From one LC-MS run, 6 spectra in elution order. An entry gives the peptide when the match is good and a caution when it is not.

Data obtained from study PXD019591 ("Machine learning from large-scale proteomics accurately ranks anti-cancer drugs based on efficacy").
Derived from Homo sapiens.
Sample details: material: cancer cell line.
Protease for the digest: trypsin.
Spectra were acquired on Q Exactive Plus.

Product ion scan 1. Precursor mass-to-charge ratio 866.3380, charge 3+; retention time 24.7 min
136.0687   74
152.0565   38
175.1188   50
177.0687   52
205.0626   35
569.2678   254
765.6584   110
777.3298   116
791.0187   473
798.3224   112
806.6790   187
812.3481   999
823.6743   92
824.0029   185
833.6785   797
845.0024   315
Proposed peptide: M[+15.9949]GPSGGEGM[+15.9949]EPERRDS[+79.9663]QDGSSYR
P(correct): 0.35
Close rivals: M[+15.9949]GPS[+79.9663]GGEGM[+15.9949]EPERRDSQDGSSYR, 0.20
Observed mass: 2595.992 Da
Matched peaks for the first candidate:
y1+ 175.1188
a2+ 177.0687
b2+ 205.0626
y5+ 569.2678
y21+++ 798.3224
y7+ 812.3481
p-H3PO4+++ 833.6785
p-CH4SO+++ 845.0024

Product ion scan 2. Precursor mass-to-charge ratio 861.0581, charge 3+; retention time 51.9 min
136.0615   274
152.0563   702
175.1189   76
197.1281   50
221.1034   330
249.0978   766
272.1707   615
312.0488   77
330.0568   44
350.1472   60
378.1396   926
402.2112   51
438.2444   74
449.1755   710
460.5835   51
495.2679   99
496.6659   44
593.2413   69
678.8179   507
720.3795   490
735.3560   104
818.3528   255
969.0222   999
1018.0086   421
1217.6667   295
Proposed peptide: [-17.0265]-QHEAPSNRPLNELLT[+79.9663]PQGPS[+79.9663]PR
P(correct): 0.90
Molecular formula: C104H167N33O40P2; Monoisotopic mass: 2580.1523 Da; Cleavages seen: 9 of 21; Observed mass: 2580.152 Da
Matched peaks:
y1+ 175.1189
a2+ 221.1034
b2+ 249.0978
y2+ 272.1707
a3+ 350.1472
b3+ 378.1396
y4-H3PO4+ 438.2444
b4+ 449.1755
y5-H3PO4+ 495.2679
y5+ 593.2413
b12++ 678.8179
y7-H3PO4+ 720.3795
b13++ 735.3560
y7+ 818.3528
y18-H3PO4++ 1018.0086

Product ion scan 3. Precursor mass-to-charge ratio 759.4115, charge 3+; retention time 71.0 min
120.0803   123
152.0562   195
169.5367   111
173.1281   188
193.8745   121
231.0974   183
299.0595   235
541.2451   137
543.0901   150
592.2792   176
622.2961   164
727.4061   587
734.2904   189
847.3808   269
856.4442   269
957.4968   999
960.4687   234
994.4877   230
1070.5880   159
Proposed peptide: VLFM[+15.9949]TTAVDLVITEVQEPVR
P(correct): 0.90
Molecular formula: C102H170N24O32S; Monoisotopic mass: 2275.2134 Da; Cleavages seen: 5 of 19; Observed mass: 2275.213 Da
Matched peaks:
F immonium 120.0803
TE internal 231.0974
y6+ 727.4061
y7+ 856.4442
y8+ 957.4968
b9+ 994.4877
y9+ 1070.5880

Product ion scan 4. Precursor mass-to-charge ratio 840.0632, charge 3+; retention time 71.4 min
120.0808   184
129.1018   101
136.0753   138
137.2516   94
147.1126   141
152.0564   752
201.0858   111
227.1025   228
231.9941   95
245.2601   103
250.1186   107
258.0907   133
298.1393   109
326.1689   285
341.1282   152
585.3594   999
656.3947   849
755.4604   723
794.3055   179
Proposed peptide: AENGLLMT[+79.9663]PC[+57.0215]YTANFVAPEVLK
P(correct): 0.30
Close rivals: AENGLLMTPC[+57.0215]YT[+79.9663]ANFVAPEVLK, 0.25; AENGLLMTPC[+57.0215]Y[+79.9663]TANFVAPEVLK, 0.05
Observed mass: 2517.168 Da
Matched peaks for the first candidate:
F immonium 120.0808
y1-H2O+ 129.1018
Y immonium 136.0753
y1+ 147.1126
b2+ 201.0858
PE internal 227.1025
PC[+57.0215] internal 258.0907
APE internal 298.1393
PEV internal 326.1689
y5+ 585.3594
y6+ 656.3947
y7+ 755.4604

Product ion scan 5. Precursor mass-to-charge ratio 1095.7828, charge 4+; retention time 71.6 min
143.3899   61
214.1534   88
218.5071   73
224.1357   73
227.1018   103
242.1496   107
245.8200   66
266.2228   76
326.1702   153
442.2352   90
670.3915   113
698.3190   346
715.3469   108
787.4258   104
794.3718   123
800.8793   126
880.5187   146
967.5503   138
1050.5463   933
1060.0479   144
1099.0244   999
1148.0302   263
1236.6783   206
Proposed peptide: QLTAC[+57.0215]PELPHNVQEILGLAPPAEPHS[+79.9663]PS[+79.9663]PTASPLPLSPTR
P(correct): 0.50
Observed mass: 4379.102 Da
Matched peaks:
a2+ 214.1534
b2-H2O+ 224.1357
b2+ 242.1496
b3-NH3+ 326.1702
y4-H2O+ 442.2352
y6+ 670.3915
b14-NH3++ 800.8793
y8+ 880.5187
y9+ 967.5503
y12+ 1236.6783

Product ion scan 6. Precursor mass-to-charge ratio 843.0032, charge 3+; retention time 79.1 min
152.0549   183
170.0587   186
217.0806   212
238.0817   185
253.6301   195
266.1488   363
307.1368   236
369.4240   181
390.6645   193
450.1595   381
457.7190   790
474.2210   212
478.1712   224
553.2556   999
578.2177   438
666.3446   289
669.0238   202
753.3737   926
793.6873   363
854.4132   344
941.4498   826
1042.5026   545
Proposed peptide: [-17.0265]-QGS[+79.9663]PDQVS[+79.9663]PVSEMTSTSLYQDK
P(correct): 0.75
Close rivals: [-17.0265]-QGS[+79.9663]PDQVSPVS[+79.9663]EMTSTSLYQDK, 0.15
Observed mass: 2525.988 Da
Matched peaks for the first candidate:
SE internal 217.0806
b3-H3PO4+ 238.0817
b5-H3PO4+ 450.1595
y4+ 553.2556
b6-H3PO4+ 578.2177
y5+ 666.3446
y6+ 753.3737
y7+ 854.4132
y8+ 941.4498
y9+ 1042.5026